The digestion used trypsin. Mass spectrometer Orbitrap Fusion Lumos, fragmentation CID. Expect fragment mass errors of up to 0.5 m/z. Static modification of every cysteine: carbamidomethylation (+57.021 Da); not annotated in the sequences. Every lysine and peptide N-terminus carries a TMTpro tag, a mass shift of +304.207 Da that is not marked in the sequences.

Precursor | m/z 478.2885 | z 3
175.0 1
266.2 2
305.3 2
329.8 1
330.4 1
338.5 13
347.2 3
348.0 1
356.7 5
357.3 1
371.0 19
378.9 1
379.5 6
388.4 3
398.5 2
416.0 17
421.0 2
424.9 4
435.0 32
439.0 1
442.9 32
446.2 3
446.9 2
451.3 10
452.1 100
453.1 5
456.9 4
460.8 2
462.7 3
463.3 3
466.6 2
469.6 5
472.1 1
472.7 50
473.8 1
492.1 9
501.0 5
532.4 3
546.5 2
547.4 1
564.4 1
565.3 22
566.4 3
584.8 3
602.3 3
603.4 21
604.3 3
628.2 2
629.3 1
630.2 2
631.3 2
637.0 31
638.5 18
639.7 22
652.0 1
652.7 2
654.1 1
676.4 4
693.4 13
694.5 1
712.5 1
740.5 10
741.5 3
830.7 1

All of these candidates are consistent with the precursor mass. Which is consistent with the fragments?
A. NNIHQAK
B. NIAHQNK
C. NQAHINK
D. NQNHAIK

NIAHQNK, listed as B.

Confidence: 0.98
Identified fragments: b5^2+ 435.0; y2 565.3; b3 603.4; b4^2+ 371.0; y4^2+ 416.0; y3 693.4; b4 740.5; y1 451.3; b6^2+ 492.1; y3-17 676.4; b2 532.4; b3 M+1 604.3; y2 M+1 566.4; y3^2+ 347.2; b4 M+1 741.5; y3 M+1 694.5